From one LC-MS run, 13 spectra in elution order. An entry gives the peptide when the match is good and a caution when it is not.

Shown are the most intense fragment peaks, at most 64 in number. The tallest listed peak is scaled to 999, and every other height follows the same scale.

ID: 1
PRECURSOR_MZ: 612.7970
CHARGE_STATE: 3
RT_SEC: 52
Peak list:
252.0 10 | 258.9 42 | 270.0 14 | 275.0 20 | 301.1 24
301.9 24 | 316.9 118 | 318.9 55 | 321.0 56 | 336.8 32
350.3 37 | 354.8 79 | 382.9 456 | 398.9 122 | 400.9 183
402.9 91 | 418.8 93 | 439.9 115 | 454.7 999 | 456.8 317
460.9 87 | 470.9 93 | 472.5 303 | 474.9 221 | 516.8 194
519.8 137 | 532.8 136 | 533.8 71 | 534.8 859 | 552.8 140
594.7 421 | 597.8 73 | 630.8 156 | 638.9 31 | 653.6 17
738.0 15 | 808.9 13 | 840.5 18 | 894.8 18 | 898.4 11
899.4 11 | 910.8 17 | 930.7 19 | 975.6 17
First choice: no peptide assigned

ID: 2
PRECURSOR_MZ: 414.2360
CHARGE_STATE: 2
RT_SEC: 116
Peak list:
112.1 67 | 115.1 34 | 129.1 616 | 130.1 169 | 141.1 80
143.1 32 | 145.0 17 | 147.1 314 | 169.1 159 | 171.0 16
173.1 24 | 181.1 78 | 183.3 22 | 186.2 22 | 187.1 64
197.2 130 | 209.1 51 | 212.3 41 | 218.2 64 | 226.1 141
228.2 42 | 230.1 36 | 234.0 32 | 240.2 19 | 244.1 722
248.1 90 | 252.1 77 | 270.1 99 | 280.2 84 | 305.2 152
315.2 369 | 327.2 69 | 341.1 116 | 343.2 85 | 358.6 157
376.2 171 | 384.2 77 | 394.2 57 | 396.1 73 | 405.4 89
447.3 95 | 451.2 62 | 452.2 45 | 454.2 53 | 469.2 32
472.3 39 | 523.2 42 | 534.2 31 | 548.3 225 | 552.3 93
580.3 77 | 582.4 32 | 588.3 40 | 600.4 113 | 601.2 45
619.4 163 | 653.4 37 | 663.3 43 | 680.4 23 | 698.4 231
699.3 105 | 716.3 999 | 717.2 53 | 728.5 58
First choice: no confident match

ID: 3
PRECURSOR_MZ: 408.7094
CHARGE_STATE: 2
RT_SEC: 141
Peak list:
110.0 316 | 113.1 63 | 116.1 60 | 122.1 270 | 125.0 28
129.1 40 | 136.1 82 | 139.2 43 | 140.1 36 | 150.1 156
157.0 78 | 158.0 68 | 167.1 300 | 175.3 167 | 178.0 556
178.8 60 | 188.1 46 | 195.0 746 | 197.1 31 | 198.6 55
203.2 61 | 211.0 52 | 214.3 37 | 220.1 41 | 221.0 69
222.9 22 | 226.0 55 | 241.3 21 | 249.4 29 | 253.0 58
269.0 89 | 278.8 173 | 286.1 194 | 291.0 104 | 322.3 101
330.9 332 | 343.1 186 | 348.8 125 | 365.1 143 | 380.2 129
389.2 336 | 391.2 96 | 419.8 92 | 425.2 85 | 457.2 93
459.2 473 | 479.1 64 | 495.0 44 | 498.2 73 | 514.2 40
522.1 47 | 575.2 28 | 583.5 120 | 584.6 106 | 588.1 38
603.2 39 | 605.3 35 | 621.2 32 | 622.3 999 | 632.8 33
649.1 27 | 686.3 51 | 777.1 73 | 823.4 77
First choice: GHYGVQR
Reliability: fairly confident
Theoretical neutral mass: 815.4038 Da | Backbone bonds with an ion: 5 of 6 | Residues the ladder does not order: G4-V5
Matched peaks: 110.0 -> immonium H | 136.1 -> immonium Y | 157.0 -> y(1)-18 | 167.1 -> a(2) | 175.3 -> y(1) | 195.0 -> b(2) | 286.1 -> y(2)-17 | 380.2 -> y(6)^2 | 459.2 -> y(4) | 514.2 -> b(5) | 605.3 -> y(5)-17 | 622.3 -> y(5)

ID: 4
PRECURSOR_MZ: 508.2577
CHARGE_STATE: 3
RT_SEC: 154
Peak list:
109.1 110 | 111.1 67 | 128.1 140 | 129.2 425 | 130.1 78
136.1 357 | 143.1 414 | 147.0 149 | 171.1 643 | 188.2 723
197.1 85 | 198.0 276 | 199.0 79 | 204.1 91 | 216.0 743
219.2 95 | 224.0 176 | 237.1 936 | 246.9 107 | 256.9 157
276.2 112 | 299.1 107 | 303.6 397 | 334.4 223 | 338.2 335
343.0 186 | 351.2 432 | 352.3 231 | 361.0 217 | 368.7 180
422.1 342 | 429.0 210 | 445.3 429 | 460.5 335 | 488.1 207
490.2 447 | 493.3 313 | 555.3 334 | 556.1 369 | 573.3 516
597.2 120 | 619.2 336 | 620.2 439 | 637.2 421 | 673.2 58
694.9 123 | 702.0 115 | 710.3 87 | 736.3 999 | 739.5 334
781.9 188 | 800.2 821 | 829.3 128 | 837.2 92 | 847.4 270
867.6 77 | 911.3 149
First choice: unassigned

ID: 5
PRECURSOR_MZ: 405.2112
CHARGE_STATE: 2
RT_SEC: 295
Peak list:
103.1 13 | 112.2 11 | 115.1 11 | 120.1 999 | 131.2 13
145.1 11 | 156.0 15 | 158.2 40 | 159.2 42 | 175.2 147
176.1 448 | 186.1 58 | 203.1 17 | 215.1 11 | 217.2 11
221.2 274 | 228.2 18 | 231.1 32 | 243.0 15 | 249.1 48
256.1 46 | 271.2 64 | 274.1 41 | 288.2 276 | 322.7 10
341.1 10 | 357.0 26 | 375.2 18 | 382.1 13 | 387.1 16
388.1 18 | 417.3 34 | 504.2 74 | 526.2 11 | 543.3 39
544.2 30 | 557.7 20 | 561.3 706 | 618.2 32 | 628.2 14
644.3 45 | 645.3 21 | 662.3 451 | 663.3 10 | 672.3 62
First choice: FTGSEIR
Reliability: confident
Theoretical neutral mass: 808.4079 Da | Backbone bonds with an ion: 5 of 6 | Residues the ladder does not order: G3-S4
Matched peaks: 158.2 -> y(1)-17 | 175.2 -> y(1) | 221.2 -> a(2) | 231.1 -> b(2)-18 | 249.1 -> b(2) | 271.2 -> y(2)-17 | 288.2 -> y(2) | 417.3 -> y(3) | 543.3 -> y(5)-18 | 561.3 -> y(5) | 618.2 -> b(6)-17 | 644.3 -> y(6)-18 | 662.3 -> y(6) | 663.3 -> y(6) M+1

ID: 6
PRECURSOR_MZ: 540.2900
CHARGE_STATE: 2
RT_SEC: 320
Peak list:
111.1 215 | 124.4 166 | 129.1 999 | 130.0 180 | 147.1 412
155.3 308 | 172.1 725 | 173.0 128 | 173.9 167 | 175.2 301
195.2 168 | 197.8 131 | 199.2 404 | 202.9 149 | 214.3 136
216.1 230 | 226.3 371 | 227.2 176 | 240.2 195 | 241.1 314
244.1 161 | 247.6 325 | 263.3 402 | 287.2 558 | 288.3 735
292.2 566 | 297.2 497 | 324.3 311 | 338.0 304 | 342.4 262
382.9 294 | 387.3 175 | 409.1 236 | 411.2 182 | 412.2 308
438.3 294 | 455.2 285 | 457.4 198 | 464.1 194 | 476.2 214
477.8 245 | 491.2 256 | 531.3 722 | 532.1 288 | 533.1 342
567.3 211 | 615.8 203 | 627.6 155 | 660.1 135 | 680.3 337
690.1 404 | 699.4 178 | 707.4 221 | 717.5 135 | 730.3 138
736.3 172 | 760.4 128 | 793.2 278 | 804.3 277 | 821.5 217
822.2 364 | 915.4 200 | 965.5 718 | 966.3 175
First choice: NGDILEYKK
Reliability: confident
Theoretical neutral mass: 1078.5659 Da | Backbone bonds with an ion: 7 of 8 | Residues the ladder does not order: Y7-K8
Matched peaks: 129.1 -> y(1)-18 | 147.1 -> y(1) | 172.1 -> b(2) | 287.2 -> b(3) | 438.3 -> y(3) | 531.3 -> prec-18^2 | 567.3 -> y(4) | 680.3 -> y(5) | 915.4 -> b(8)-18 | 965.5 -> y(8)

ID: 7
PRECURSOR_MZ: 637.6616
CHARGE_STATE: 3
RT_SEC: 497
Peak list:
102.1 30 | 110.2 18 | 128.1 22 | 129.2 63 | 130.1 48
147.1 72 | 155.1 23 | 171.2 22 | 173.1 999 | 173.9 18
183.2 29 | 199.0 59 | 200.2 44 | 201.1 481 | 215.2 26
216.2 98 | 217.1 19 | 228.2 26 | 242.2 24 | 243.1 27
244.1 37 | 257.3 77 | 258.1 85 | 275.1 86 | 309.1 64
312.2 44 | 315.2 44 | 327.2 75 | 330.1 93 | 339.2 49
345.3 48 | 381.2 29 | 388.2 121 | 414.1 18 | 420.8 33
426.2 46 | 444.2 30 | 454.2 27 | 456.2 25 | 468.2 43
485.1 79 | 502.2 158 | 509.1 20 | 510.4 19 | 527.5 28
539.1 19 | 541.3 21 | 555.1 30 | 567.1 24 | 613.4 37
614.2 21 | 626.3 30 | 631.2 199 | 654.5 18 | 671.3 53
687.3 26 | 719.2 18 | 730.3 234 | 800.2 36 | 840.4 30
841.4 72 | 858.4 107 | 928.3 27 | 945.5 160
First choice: not identified

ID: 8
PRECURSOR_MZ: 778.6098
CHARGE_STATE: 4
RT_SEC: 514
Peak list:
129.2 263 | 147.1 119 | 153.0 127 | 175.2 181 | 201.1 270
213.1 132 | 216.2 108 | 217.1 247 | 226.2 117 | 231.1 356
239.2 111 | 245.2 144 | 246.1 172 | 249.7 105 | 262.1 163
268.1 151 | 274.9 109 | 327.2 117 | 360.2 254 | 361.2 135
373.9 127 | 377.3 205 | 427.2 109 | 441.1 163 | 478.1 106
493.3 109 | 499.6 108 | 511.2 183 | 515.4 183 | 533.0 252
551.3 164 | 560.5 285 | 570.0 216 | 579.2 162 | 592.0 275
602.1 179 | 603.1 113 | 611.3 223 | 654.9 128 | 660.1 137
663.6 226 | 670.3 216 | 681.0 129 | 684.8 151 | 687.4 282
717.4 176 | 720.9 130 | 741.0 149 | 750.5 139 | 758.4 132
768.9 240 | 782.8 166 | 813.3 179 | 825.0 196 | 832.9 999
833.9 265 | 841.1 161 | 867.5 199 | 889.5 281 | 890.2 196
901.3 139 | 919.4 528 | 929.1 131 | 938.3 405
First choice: M(+15.99)NSQDLSTTKDPLGAYSETHSDDVTQVR
Reliability: fairly confident
Theoretical neutral mass: 3110.4099 Da | Backbone bonds with an ion: 7 of 27 | Residues the ladder does not order: M1-N2, S3-D11, G14-H20, S21-D22, D23-V27
Matched peaks: 175.2 -> y(1) | 262.1 -> b(2) | 717.4 -> y(6) | 832.9 -> y(15)^2 | 889.5 -> y(16)^2 | 919.4 -> y(8) | 938.3 -> y(17)^2

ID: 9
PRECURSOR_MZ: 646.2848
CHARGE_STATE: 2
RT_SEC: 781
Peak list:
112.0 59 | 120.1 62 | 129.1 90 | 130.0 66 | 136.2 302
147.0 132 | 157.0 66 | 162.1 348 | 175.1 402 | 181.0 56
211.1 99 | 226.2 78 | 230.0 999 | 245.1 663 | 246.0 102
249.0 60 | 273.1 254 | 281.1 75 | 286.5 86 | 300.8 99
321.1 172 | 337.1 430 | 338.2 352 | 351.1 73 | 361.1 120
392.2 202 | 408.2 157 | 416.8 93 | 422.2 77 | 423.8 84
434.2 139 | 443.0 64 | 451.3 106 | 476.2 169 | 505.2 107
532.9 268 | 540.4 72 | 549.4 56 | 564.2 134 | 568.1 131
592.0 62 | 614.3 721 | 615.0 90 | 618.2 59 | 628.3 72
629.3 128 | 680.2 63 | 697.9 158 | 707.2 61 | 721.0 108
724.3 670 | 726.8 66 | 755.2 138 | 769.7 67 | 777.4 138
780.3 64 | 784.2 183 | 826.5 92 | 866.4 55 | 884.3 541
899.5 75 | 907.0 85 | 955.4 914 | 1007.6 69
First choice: unassigned

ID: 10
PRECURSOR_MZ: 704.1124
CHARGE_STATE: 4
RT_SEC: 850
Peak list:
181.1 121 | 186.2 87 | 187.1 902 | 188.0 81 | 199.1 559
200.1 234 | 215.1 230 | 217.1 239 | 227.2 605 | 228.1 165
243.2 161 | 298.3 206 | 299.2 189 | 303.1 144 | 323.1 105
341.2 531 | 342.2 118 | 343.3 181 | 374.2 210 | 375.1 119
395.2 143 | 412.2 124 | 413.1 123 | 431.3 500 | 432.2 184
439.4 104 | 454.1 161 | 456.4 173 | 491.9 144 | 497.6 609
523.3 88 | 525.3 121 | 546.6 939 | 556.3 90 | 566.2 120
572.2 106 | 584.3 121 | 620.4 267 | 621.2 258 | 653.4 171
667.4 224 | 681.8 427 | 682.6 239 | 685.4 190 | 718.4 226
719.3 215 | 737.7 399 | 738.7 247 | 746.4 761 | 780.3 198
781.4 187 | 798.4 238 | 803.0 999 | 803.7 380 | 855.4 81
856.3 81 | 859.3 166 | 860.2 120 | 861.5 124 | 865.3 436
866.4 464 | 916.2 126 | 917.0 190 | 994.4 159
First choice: TIQQTLILANILEAC(+57.02)EHM(+15.99)TADQRK
Reliability: tentative
Other candidates: TIQQTLILANILEAC(+57.02)EHMTSDQRK [tentative]
Matched peaks (top candidate): 187.1 -> a(2) | 215.1 -> b(2) | 303.1 -> y(2) | 343.3 -> b(3) or b(6)^2 | 431.3 -> y(3) | 432.2 -> y(3) M+1 | 572.2 -> b(5) | 667.4 -> b(6)-18 | 681.8 -> y(11)^2 | 685.4 -> b(6) | 718.4 -> y(6) | 746.4 -> y(12)^2 | 798.4 -> b(7) | 803.0 -> y(13)^2 | 859.3 -> y(14)^2 | 865.3 -> y(7)

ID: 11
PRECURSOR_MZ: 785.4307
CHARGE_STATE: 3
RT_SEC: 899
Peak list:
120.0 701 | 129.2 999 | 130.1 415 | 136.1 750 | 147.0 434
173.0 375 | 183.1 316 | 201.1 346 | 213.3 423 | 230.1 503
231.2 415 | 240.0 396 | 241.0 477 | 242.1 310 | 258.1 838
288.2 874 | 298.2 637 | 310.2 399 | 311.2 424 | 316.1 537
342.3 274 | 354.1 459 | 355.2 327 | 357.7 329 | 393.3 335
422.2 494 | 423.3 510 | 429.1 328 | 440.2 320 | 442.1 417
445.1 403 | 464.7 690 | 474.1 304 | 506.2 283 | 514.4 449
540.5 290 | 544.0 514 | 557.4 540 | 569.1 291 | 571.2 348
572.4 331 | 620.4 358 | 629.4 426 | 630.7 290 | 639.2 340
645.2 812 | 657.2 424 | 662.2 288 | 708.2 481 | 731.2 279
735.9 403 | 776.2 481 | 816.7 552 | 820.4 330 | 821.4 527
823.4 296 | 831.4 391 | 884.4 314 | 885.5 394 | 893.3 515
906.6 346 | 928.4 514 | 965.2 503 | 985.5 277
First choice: DSILDIKVPIFKGPGEMPEIR
Reliability: confident
Theoretical neutral mass: 2353.2716 Da | Backbone bonds with an ion: 13 of 20 | Residues the ladder does not order: D1-I3, D5-I6, P9-I10, G15-E16, P18-E19, I20-R21
Matched peaks: 120.0 -> immonium F | 288.2 -> y(2) | 316.1 -> b(3) | 393.3 -> b(7)^2 | 429.1 -> b(4) | 514.4 -> y(4) | 557.4 -> y(10)^2 | 630.7 -> y(11)^2 | 645.2 -> y(5) | 657.2 -> b(6) | 735.9 -> y(13)^2 | 831.4 -> y(7) | 884.4 -> b(8) | 928.4 -> y(8) | 985.5 -> y(9)

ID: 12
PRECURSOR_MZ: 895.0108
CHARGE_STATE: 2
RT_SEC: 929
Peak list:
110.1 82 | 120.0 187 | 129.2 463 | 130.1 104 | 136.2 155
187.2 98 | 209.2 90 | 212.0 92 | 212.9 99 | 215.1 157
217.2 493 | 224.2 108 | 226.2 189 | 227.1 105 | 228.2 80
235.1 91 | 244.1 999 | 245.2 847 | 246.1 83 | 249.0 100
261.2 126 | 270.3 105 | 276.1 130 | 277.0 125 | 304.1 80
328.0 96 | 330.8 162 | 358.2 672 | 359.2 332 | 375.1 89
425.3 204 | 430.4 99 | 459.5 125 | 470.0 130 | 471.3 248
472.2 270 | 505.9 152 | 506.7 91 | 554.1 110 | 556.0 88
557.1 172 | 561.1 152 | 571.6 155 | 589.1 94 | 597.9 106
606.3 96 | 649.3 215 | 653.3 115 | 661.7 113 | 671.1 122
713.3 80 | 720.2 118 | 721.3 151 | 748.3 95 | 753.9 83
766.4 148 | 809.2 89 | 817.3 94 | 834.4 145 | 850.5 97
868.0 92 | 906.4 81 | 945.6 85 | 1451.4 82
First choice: KIPFIILSEEFIDPK
Reliability: fairly confident
Theoretical neutral mass: 1788.0073 Da | Backbone bonds with an ion: 3 of 14 | Residues the ladder does not order: K1-E9, E10-F11, I12-D13, P14-K15
Matched peaks: 120.0 -> immonium F | 129.2 -> y(1)-18 | 224.2 -> b(2)-18 | 226.2 -> y(2)-18 | 244.1 -> y(2) | 472.2 -> y(4) | 748.3 -> y(6)

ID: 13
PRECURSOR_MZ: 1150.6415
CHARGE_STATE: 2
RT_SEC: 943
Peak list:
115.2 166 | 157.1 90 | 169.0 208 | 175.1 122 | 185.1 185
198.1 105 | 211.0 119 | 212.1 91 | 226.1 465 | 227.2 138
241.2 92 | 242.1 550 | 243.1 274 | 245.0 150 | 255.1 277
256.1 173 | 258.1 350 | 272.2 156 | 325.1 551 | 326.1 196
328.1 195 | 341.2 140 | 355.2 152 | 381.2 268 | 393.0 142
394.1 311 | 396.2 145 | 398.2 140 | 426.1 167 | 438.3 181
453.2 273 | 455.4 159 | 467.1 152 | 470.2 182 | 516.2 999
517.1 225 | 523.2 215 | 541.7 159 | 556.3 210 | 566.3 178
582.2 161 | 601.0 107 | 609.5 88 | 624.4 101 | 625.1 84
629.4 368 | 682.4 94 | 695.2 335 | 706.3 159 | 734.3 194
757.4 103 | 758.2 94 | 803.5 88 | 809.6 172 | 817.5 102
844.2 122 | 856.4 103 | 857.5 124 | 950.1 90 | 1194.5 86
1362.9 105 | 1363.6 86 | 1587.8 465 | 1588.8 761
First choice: ALLQESAPQPALPQVQIPFPR
Reliability: confident
Theoretical neutral mass: 2299.2689 Da | Backbone bonds with an ion: 11 of 20 | Residues the ladder does not order: A1-L2, L3-Q4, E5-A7, P8-Q9, P10-A11, L12-Q14, P18-F19
Matched peaks: 157.1 -> a(2) or y(1)-18 | 175.1 -> y(1) | 185.1 -> b(2) | 255.1 -> y(2)-17 | 272.2 -> y(2) | 398.2 -> a(4) | 426.1 -> b(4) | 516.2 -> y(4) | 517.1 -> y(4) M+1 | 624.4 -> b(6)-18 | 629.4 -> y(5) | 695.2 -> b(7)-18 | 757.4 -> y(6) | 856.4 -> y(7) | 1194.5 -> y(10) | 1362.9 -> y(12) | 1587.8 -> y(14)

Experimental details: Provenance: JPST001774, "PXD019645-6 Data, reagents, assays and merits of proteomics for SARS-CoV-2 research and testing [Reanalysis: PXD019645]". Proteolytic enzyme: trypsin. For these measurements the instrument was Orbitrap Fusion Lumos. Fragment m/z values are accurate only to about 0.5.